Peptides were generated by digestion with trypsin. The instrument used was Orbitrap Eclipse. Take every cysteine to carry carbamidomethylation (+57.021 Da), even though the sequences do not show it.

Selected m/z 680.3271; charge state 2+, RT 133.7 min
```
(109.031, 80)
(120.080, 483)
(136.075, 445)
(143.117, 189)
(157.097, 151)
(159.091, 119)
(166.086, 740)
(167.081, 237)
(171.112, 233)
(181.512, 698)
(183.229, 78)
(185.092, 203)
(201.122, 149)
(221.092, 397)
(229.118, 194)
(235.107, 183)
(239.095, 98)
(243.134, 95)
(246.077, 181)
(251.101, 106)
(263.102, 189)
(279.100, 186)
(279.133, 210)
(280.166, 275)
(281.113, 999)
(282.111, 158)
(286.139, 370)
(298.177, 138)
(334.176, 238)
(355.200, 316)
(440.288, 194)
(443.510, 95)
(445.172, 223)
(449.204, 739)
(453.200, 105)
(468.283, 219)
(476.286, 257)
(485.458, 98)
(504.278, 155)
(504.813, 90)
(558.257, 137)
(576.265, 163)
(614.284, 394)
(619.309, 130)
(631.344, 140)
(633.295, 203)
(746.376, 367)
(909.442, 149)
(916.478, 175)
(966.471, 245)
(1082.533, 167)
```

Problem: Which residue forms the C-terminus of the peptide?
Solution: Phenylalanine, F.

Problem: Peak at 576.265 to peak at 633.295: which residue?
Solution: Peak-to-peak difference 57.030; matches glycine (G), residue mass 57.021.

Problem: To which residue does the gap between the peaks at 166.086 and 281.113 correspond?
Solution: The spacing comes out at 115.027. That corresponds to aspartate (D), residue mass 115.027.

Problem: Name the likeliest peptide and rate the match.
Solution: YDPSIGIYGLDF
Reliability: 0.99

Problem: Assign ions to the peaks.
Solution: {"120.080": "immonium F", "136.075": "immonium Y", "166.086": "y1", "251.101": "a2", "263.102": "y2-H2O", "279.100": "b2", "280.166": "internal PSI-H2O", "281.113": "y2", "286.139": "internal GLD", "298.177": "internal PSI", "334.176": "internal GIY", "355.200": "internal PSIG", "445.172": "b4-H2O", "449.204": "internal YGLD", "468.283": "internal PSIGI", "558.257": "b5-H2O", "576.265": "b5", "614.284": "y5", "631.344": "internal PSIGIY", "633.295": "b6", "746.376": "b7", "909.442": "b8", "966.471": "b9"}

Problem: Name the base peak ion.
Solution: The annotation at m/z 281.113 is y2, which stands for the last 2 residues (DF), charge 1+.

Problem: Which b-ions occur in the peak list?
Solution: b2, b5, b6, b7, b8 and b9.

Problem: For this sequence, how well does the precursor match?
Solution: Error in ppm: +0.2 (calculated m/z 680.3270).